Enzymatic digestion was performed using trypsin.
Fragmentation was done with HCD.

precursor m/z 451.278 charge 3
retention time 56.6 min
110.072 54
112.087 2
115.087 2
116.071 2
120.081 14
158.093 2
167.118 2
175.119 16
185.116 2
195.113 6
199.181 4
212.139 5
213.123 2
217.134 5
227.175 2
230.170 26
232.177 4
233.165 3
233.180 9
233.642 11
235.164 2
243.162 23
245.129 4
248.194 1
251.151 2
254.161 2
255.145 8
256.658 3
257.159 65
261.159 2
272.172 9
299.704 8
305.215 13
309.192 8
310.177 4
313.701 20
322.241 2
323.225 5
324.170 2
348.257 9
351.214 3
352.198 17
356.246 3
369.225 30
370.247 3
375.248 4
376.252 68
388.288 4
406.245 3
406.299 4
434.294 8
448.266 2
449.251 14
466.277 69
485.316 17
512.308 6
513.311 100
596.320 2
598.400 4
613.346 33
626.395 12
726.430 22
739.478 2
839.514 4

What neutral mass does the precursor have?
Computed: 1350.812 Da. Method: (m/z − 1.00728) × 3.

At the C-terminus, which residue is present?
R, arginine.

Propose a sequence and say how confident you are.
[+304.2071]-AHLLFPPPR, 0.99

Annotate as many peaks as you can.
y1 +R 175.119; y2 +P 272.172; y3 +P 369.225; y3^2 185.116; y4 +P 466.277; y4^2 233.642; y5 +F 613.346; y6 +L 726.430; y7 +L 839.514; b1 +[+304.2071]-A 376.252; b2 +H 513.311; b2^2 257.159; b3 +L 626.395; b3^2 313.701; b4 +L 739.478; b4^2 370.247; y1-NH3 158.093; y2-H2O 254.161; y2-NH3 255.145; y3-H2O 351.214; y3-NH3 352.198; y4-H2O 448.266; y4-NH3 449.251; y5-NH3 596.320; a1 348.257; a2 485.316; a3 598.400; int. PP-CO 167.118; int. PP 195.113; int. LL-CO 199.181; int. FP-CO 217.134; int. LL 227.175; int. LF-CO 233.165; int. FP 245.129; int. HL 251.151; int. LF 261.159; imm H 110.072; imm R-NH3 112.087; imm F 120.081; intact tag 305.215

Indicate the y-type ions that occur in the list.
y1, y2, y3, y4, y5, y6 and y7.

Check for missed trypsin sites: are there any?
Missed cleavages: none.

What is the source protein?
Protein FAM83H (FAM83H, Q6ZRV2, Homo sapiens), residues 326 to 334.

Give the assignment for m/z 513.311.
The annotation at m/z 513.311 is b2, which stands for the first 2 residues (AH), charge 1+.